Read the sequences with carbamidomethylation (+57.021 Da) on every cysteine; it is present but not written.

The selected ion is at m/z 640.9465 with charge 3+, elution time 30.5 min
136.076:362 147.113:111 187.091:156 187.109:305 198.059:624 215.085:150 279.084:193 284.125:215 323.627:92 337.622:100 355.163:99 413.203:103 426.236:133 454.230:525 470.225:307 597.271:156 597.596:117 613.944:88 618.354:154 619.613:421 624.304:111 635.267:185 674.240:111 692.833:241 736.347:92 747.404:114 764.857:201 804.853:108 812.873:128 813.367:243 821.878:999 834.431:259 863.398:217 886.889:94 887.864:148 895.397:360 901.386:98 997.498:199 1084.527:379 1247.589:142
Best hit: MM[+15.9949]NGSHYSYSESRVEK (confidence 80%); M[+15.9949]MNGSHYSYSESRVEK (confidence 15%)
The peaks do not settle the modification site.
Protein: Parkinson disease protein 7 homolog (Park7, Q99LX0)
Location: 133-148
Peaks accounted for for the leading candidate: 147.113 is y1; 618.354 is y5; 747.404 is y6; 834.431 is y7; 997.498 is y8; 1084.527 is y9; 1247.589 is y10; 624.304 is y10++; 692.833 is y11++; 736.347 is y12++; 764.857 is y13++; 821.878 is y14++; 895.397 is y15++; 597.271 is y15+++; 279.084 is b2; 674.240 is b6; 337.622 is b6++; 887.864 is b15++; 812.873 is y14-H2O++; 813.367 is y14-NH3++; 863.398 is y15-CH4SO++; 886.889 is y15-NH3++; 215.085 is b2-CH4SO; 619.613 is parent-CH4SO+++; 635.267 is parent-NH3+++; 136.076 is Y immonium

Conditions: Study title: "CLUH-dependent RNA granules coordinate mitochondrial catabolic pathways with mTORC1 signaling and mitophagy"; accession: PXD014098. The sample was taken from Mus musculus. Sample details: material: primary hepatocytes; genotype: liver-specific Cluh knockout. The peptides come from proteins digested with trypsin. Peptides were fragmented with HCD and the spectra were recorded on Q Exactive.